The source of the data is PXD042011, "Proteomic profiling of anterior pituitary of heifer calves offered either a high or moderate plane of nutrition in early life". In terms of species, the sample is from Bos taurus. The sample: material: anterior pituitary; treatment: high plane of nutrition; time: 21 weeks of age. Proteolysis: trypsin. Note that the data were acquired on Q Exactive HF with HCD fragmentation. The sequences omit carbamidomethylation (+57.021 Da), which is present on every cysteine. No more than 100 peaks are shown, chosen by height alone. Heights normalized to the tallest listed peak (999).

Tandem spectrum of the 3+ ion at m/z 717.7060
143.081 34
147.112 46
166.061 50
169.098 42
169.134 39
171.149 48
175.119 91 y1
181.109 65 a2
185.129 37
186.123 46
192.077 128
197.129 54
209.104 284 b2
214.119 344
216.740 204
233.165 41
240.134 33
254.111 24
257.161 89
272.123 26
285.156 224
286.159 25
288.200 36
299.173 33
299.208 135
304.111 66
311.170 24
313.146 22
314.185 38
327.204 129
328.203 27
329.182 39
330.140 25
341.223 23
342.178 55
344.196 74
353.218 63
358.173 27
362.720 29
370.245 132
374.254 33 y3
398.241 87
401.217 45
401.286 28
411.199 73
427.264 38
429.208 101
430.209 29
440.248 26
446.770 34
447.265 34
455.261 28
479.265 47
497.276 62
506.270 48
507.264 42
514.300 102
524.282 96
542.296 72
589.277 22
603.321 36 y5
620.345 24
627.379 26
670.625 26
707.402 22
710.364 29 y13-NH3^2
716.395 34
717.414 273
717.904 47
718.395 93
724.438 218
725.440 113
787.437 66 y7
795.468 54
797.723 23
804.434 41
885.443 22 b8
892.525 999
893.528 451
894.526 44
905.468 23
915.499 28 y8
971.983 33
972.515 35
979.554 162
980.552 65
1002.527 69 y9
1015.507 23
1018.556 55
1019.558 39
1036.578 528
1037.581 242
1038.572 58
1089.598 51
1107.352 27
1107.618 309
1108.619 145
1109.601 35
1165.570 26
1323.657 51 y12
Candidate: AHPVFYLGTYSQALNDAKR - good
Chemical formula: C98H147N27O28
Cleavages seen: 9 of 18
Protein: FAS-associated factor 2 (FAF2, Q2HJD0)
Position in protein: 150-168
Taxon: Bos taurus
Precursor neutral mass: 2150.096 Da
Probably mixed in: GGVIAGSPAPPELIR/2 at m/z 717.41, with 214.119 b3, 288.200 y2, 327.204 b4, 398.241 b5, 401.286 y3, 455.261 b6, 542.296 b7, 627.379 y5, 724.438 y6, 795.468 y7, 892.525 y8, 979.554 y9, 1036.578 y10, 1107.618 y11